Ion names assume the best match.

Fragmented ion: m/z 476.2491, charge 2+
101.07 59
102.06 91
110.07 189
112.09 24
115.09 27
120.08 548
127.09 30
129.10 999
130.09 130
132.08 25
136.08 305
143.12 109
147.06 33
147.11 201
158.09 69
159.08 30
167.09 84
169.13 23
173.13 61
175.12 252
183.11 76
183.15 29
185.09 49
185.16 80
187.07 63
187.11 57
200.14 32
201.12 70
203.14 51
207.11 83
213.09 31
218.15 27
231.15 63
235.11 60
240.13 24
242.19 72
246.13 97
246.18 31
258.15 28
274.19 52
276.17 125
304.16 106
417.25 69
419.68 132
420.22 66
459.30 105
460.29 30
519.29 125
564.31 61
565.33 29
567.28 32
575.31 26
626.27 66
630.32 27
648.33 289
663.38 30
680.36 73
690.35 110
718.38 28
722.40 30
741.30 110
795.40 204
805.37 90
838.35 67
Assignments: 129.10 [a1]; 120.08 [imm(F)]; 648.33 [y6]; 175.12 [y1]; 795.40 [y7]; 519.29 [y5]; 276.17 [a2]; 690.35 [b6]; 304.16 [b2]; 102.06 [imm(E)]; 158.09 [y1-NH3]; 420.22 [y4]; 187.11 [internal-VS]; 159.08 [internal-SA]; 258.15 [internal-VSA]; 630.32 [y6-H2O]; 112.09 [imm(R-NH3)]; 240.13 [internal-VSA-H2O]
Assignment: [Carbamidomethyl]-VFEVSASR
Confidence in the match: 85%
Chemical formula: C41H66N12O14 | Intensity explained: 50% | Bonds covered: 6 of 7 | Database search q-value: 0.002 | Species: Mus musculus | Observed mass: 950.484 Da | Order not fixed by the main ion series: S5-A6

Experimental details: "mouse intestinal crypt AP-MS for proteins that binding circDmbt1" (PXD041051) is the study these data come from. The sample was obtained from Mus musculus. Recorded for this sample: material: intestinal crypt protein extract; treatment: control RNA probe pull-down; extract: biotin RNA probe pull-down eluate. Proteins were subjected to digestion with trypsin. Which instrument and fragmentation? Q Exactive and HCD.